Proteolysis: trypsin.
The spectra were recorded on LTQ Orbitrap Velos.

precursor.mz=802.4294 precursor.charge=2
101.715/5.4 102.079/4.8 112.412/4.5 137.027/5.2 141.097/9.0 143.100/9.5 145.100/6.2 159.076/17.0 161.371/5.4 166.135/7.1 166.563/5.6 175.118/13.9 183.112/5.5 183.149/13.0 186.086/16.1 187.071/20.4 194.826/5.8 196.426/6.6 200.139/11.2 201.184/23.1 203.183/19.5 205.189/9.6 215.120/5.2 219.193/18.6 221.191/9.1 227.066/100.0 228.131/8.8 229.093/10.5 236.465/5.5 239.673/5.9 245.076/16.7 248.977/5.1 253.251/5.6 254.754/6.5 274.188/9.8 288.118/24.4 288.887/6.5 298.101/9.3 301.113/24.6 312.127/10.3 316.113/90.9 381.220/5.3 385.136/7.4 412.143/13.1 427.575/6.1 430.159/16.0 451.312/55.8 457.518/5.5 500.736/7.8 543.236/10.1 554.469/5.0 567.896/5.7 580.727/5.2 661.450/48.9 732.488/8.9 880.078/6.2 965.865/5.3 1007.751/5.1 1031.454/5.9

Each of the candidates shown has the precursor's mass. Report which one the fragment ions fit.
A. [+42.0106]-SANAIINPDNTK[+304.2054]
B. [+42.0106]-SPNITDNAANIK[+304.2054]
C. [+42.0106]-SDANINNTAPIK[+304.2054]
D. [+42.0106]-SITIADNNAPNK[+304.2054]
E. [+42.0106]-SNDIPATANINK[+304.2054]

The peptide is [+42.0106]-SDANINNTAPIK[+304.2054] (C). Matched fragment ions of the b and y series: 1 for A, 1 for B, 7 for C, 1 for D and 1 for E.

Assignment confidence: 99%
What each peak is: 451.312: y1, 661.450: y3, 732.488: y4, 245.076: b2, 316.113: b3, 430.159: b4, 543.236: b5, 227.066: b2-H2O, 298.101: b3-H2O, 412.143: b4-H2O, 288.118: a3, 159.076: DA-CO internal, 186.086: AN internal, 187.071: DA internal, 200.139: NI-CO internal, 228.131: NI internal, 229.093: NN internal, 301.113: DAN internal